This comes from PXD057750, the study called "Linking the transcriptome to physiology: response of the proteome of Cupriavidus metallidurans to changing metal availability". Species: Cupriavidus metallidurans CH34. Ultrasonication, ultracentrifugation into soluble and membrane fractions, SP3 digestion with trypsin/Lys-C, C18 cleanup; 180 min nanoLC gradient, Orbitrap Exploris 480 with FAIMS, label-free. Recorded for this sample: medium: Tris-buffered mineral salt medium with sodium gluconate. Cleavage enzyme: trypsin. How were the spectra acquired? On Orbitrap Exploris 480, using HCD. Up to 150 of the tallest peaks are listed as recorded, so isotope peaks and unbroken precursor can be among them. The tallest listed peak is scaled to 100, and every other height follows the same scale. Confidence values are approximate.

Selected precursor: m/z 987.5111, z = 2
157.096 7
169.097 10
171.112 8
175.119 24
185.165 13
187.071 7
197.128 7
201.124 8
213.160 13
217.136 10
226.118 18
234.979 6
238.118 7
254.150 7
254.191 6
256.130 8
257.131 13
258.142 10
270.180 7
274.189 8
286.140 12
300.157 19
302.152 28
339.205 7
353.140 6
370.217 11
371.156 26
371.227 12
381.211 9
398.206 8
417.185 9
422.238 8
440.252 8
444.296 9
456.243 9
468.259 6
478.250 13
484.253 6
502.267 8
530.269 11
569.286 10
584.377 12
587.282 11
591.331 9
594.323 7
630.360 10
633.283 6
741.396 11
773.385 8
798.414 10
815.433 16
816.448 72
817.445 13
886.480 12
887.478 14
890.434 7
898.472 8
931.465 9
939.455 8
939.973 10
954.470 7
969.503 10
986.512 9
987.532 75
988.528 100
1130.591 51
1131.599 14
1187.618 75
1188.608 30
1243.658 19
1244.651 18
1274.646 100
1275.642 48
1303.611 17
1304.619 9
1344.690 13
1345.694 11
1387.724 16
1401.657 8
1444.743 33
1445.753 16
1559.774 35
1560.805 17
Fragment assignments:
175.119 → y1
274.189 → y2
444.296 → y4
630.360 → y6
815.433 → y8
886.480 → y9
1130.591 → y11
1187.618 → y12
594.323 → y12 2+
1274.646 → y13
1387.724 → y14
1444.743 → y15
1559.774 → y16
171.112 → b2
302.152 → b3
530.269 → b5
587.282 → b6
1401.657 → b15
798.414 → y8-NH3
569.286 → b6-H2O
502.267 → a5
187.071 → internal GE
201.124 → internal LS
258.142 → internal GLS
270.180 → internal AVV
286.140 → internal IDG
300.157 → internal EAV
1131.599 → y11 isotope
1275.642 → y13 isotope
1445.753 → y15 isotope
Putative peptide: LGMIDGLSGPFANAGEAVVR - 99%
Modifications: none; Elemental formula: C86H140N24O27S; Calculated monoisotopic mass: 1973.0040 Da; Matched intensity: 45%; Cleavages seen: 15 of 19; Species: Cupriavidus metallidurans; Precursor neutral mass: 1973.008 Da